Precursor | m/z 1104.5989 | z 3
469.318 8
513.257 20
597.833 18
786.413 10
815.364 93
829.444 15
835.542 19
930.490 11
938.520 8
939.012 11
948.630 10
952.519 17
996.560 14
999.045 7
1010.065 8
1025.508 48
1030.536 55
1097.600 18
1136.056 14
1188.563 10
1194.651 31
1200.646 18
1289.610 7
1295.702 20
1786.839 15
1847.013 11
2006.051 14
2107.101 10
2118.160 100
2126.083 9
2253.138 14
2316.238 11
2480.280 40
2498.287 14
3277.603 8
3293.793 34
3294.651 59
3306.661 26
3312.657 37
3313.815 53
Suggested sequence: KPAPLVLMVEQETPALEGLTPTPLPAEISNR
Posterior probability: 90%
Mass error: -3.0 ppm
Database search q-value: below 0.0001
Protein match: SURF1-like protein (surF1, A0A0H3CD96)
Observed mass: 3310.775 Da
Residues the ladder does not order: K1-T13, P14-E17, P23-L24, P25-R31
Fragment annotation:
469.318 8 ?
513.257 20 ?
597.833 18 y11²⁺
786.413 10 y7
815.364 93 ?
829.444 15 ?
835.542 19 ?
930.490 11 ?
938.520 8 y18²⁺
939.012 11 ?
948.630 10 ?
952.519 17 b18²⁺
996.560 14 y9
999.045 7 ?
1010.065 8 ?
1025.508 48 ?
1030.536 55 ?
1097.600 18 y10
1136.056 14 ?
1188.563 10 ?
1194.651 31 y11
1200.646 18 ?
1289.610 7 ?
1295.702 20 y12
1786.839 15 ?
1847.013 11 b17
2006.051 14 ?
2107.101 10 ?
2118.160 100 b20
2126.083 9 ?
2253.138 14 ?
2316.238 11 b22
2480.280 40 ?
2498.287 14 ?
3277.603 8 ?
3293.793 34 ?
3294.651 59 ?
3306.661 26 ?
3312.657 37 ?
3313.815 53 ?

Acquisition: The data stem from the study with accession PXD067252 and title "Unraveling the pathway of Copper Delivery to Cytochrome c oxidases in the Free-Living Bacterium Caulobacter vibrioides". Sample origin: Caulobacter vibrioides NA1000. The sample: strain: NA1000; material: whole cells. Digestion was done with trypsin. What were the spectra measured on? timsTOF Pro.